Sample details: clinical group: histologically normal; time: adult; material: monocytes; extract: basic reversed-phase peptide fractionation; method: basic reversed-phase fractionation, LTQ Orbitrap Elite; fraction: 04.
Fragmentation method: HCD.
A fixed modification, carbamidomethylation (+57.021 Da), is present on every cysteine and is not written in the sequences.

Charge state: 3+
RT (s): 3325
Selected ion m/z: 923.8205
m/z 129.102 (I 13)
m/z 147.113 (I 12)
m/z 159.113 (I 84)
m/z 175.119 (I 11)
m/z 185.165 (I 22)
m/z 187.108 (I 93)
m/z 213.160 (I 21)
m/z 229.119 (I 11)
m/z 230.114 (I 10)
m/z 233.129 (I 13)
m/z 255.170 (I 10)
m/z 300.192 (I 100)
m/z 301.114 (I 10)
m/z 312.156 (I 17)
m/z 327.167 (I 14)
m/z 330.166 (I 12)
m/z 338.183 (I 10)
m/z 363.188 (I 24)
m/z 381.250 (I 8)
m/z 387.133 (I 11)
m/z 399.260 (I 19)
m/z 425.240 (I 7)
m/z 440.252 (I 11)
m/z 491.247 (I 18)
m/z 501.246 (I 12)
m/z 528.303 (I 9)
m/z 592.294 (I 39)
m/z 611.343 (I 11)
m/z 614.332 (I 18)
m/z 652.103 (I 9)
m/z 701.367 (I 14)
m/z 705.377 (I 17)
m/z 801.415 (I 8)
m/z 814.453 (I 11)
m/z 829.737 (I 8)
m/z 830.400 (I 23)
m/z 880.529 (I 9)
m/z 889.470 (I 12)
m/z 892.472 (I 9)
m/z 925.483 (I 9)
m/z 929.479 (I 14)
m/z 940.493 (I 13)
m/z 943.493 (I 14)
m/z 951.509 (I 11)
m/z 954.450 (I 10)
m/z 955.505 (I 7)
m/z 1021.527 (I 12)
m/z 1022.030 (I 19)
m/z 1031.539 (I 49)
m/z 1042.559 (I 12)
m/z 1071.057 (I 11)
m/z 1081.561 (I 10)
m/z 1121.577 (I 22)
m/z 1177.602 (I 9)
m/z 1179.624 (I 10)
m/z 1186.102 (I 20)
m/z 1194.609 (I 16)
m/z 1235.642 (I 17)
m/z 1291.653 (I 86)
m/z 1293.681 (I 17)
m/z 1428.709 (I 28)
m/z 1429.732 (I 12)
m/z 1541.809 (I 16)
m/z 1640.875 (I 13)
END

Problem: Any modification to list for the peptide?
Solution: No, none to report.

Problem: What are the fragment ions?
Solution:
* 147.113 = y1 +K
* 363.188 = y3 +SE
* 491.247 = y4 +Q
* 592.294 = y5 +T
* 705.377 = y6 +I
* 1031.539 = y9 +PTQ
* 1194.609 = y10 +Y
* 1291.653 = y11 +P
* 1428.709 = y12 +H
* 1541.809 = y13 +L
* 1640.875 = y14 +V
* 889.470 = y15 2+ +H
* 1021.527 = y17 2+ +YT
* 1071.057 = y18 2+ +V
* 1121.577 = y19 2+ +T
* 1186.102 = y20 2+ +E
* 1235.642 = y21 2+ +V
* 187.108 = b2 +SV
* 300.192 = b3 +I
* 399.260 = b4 +V
* 528.303 = b5 +E
* 129.102 = y1-H2O
* 381.250 = b4-H2O
* 611.343 = b6-H2O
* 159.113 = a2
* 185.165 = internal-VI-CO
* 213.160 = internal-VI
* 229.119 = internal-VE
* 230.114 = internal-TQ
* 312.156 = internal-VET-H2O
* 327.167 = internal-PTQ
* 330.166 = internal-VET
* 338.183 = internal-THV
* 440.252 = internal-PTQI
* 501.246 = internal-VYTH
* 1022.030 = y17 2+ iso1

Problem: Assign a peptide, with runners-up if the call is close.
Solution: SVIVETVYTHVLHPYPTQITQSEK (firm)